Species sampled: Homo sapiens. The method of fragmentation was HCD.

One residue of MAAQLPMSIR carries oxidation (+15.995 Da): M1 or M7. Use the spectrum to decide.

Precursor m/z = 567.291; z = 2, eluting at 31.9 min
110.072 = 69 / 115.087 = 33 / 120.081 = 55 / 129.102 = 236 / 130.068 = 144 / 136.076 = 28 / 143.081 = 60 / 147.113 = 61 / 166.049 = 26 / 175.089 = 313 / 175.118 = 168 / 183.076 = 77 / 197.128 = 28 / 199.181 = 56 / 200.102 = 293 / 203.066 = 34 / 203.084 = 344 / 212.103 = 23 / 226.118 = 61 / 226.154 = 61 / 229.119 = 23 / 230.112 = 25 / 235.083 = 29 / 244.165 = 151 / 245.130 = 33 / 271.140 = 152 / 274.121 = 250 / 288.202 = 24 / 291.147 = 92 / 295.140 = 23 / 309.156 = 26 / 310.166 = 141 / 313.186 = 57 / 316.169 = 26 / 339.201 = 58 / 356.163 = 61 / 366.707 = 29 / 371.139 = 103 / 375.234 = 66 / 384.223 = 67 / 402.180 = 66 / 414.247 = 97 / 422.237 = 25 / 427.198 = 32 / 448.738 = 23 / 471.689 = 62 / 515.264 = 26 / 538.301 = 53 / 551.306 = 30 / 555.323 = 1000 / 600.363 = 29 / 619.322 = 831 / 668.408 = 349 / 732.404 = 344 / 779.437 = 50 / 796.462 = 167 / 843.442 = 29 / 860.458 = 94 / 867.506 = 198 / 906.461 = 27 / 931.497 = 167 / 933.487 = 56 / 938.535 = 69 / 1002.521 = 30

The residue carrying it is M7: MAAQLPM(ox)SIR. The modification must be on M7, not on M1, to fit b2 at 203.084, y5 at 619.322 and y6 at 732.404.

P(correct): 99%
Peak identities: 175.12 = y1 | 288.20 = y2 | 375.23 = y3 | 619.32 = y5 | 310.17 = y5²⁺ | 732.40 = y6 | 366.71 = y6²⁺ | 860.46 = y7 | 931.50 = y8 | 203.08 = b2 | 274.12 = b3 | 402.18 = b4 | 515.26 = b5 | 555.32 = y5-CH4SO | 668.41 = y6-CH4SO | 796.46 = y7-CH4SO | 843.44 = y7-NH3 | 867.51 = y8-CH4SO | 938.54 = y9-CH4SO | 175.09 = a2 | 271.14 = internal AAQ | 313.19 = internal AQL | 339.20 = internal QLP | 384.22 = internal AAQL